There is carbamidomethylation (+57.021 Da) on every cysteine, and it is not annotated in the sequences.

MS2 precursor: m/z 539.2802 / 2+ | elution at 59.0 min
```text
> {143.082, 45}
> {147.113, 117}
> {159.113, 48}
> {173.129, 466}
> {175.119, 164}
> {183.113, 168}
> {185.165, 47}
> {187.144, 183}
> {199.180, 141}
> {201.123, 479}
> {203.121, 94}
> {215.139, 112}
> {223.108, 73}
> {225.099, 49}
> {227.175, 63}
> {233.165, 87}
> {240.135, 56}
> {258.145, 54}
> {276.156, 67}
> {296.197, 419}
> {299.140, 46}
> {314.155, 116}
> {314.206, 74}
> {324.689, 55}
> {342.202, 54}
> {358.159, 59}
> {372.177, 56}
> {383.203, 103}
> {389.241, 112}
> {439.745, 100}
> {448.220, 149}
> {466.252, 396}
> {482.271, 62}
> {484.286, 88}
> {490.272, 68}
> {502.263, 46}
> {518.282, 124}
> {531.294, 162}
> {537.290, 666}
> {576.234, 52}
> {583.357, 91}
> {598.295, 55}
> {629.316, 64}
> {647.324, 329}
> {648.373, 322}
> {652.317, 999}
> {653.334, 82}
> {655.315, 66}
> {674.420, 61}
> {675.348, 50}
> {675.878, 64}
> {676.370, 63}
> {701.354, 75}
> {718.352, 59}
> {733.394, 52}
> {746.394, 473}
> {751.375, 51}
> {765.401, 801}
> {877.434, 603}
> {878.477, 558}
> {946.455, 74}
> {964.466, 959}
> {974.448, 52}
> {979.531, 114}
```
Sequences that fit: {"ISMVEELEK": "99%"}
Molecular formula: C46H80N10O17S | Mass error: +3.2 ppm | Explained intensity: 37% | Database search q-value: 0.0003
Marked peaks:
147.113 y1
276.156 y2
389.241 y3
518.282 y4
647.324 y5
746.394 y6
877.434 y7
964.466 y8
201.123 b2
258.145 y2-H2O
629.316 y5-H2O
946.455 y8-H2O
183.113 b2-H2O
314.155 b3-H2O
173.129 a2
358.159 VEE internal
372.177 EEL internal

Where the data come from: Sample source (organism): Bos taurus. The enzyme used for digestion was trypsin. Fragmentation by HCD; spectra measured on Q Exactive.